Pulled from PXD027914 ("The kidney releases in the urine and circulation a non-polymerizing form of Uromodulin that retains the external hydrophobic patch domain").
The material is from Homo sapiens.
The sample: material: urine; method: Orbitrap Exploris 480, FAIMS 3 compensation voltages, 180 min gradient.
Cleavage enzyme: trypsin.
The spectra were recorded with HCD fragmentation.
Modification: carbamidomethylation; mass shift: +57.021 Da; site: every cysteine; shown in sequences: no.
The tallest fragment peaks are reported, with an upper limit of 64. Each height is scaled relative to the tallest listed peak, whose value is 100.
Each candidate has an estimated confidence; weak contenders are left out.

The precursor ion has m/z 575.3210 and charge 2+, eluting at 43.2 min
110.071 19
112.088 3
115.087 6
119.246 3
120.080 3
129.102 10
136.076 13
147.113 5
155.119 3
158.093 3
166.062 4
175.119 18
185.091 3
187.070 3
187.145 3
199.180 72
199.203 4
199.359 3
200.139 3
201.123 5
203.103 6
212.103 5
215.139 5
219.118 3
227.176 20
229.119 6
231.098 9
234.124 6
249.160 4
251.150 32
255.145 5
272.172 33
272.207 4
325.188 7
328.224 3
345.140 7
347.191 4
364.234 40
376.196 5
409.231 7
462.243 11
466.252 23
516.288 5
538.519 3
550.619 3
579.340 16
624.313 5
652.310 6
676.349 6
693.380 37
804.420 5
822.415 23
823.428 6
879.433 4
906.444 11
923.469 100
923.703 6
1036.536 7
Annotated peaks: 175.119 -> y1 | 272.172 -> y2 | 409.231 -> y3 | 466.252 -> y4 | 579.340 -> y5 | 693.380 -> y6 | 347.191 -> y6^2 | 822.415 -> y7 | 923.469 -> y8 | 462.243 -> y8^2 | 227.176 -> b2 | 328.224 -> b3 | 158.093 -> y1-17 | 255.145 -> y2-17 | 676.349 -> y6-17 | 804.420 -> y7-18 | 906.444 -> y8-17 | 199.180 -> a2 | 187.145 -> internal IT-28 | 203.103 -> internal TE-28 | 215.139 -> internal IT | 231.098 -> internal TE | 345.140 -> internal TEN | 110.071 -> imm H | 112.088 -> imm R-17
Best match: LITENLGHPR
Probability correct: 99%
Molecular formula: C50H84N16O15; Monoisotopic mass: 1148.6302 Da; Mass error: -2.4 ppm; Bonds covered: 8 of 9; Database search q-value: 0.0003; Taxon: Homo sapiens; Observed mass: 1148.627 Da; Specificity: one end was not made by the enzyme; Stretches of unproven order: none